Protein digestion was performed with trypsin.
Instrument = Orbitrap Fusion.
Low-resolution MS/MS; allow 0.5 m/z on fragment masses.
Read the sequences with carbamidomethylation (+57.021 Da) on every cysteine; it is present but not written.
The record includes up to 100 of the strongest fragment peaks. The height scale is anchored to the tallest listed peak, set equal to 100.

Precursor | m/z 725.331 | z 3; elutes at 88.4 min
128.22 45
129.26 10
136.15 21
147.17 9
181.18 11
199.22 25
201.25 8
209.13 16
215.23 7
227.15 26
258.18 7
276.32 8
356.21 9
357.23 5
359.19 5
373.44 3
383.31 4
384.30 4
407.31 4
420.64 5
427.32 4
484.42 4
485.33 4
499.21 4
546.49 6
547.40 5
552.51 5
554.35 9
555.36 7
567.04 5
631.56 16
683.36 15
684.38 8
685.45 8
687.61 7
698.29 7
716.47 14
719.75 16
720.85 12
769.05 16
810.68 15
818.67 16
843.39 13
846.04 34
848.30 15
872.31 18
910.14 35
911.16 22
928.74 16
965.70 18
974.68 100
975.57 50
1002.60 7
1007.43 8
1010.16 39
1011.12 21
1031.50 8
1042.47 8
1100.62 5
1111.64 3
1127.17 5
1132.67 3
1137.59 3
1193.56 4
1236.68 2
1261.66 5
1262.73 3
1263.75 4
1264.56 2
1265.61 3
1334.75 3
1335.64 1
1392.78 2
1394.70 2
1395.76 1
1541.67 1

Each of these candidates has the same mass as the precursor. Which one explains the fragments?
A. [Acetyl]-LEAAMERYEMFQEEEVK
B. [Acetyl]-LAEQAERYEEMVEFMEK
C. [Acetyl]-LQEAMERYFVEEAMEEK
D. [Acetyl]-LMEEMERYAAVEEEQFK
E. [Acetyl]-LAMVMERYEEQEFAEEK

Answer: B
b and y ions that find a matching peak: 8 for A, 22 for B, 7 for C, 5 for D and 5 for E.

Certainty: strong, 85%
Ions assigned:
* 128.22 = a1
* 136.15 = immonium Y
* 147.17 = y1
* 199.22 = a2
* 209.13 = b2-H2O
* 227.15 = b2
* 258.18 = y2-H2O
* 276.32 = y2
* 356.21 = b3
* 407.31 = y3
* 420.64 = b7(2+)
* 484.42 = b4
* 554.35 = y4
* 567.04 = b9(2+)
* 631.56 = b10(2+)
* 683.36 = y5
* 719.75 = parent-H2O(3+)
* 810.68 = y12(2+) or b13(2+)
* 846.04 = y13(2+)
* 910.14 = y14(2+)
* 965.70 = y15-H2O(2+)
* 974.68 = y15(2+)
* 1010.16 = y16(2+)
* 1042.47 = y8
* 1132.67 = b9
* 1261.66 = b10
* 1262.73 = b10 13C
* 1334.75 = y10
* 1335.64 = y10 13C
* 1392.78 = b11